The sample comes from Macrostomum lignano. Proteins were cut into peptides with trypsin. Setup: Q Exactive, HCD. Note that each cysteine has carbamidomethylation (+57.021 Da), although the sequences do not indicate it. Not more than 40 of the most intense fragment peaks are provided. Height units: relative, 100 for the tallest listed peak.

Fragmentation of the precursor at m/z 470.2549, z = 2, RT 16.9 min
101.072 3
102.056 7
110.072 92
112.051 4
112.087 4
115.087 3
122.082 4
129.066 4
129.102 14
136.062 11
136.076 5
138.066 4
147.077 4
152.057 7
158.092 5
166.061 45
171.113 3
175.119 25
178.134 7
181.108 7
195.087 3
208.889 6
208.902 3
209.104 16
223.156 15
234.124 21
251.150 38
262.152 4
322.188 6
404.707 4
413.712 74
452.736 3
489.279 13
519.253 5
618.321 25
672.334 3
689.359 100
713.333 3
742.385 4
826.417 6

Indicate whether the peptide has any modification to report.
None.

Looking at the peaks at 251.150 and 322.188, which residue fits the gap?
The step is 71.038; alanine (A) has residue mass 71.037 and matches it.

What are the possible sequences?
IHAENSIR
Chance of being right: 0.99

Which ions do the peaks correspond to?
689.359: y6; 110.072: imm. H; 413.712: y7²⁺; 251.150: b2; 618.321: y5; 175.119: y1; 209.104: internal HA; 223.156: a2; 489.279: y4; 102.056: imm. E; 181.108: internal HA-CO; 322.188: b3; 826.417: y7; 158.092: y1-NH3; 404.707: y7-H2O²⁺; 112.087: imm. R-NH3; 672.334: y6-NH3

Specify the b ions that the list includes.
b2 and b3.

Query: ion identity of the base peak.
At m/z 689.359: y6, corresponding to the last 6 residues (AENSIR), charge 1+.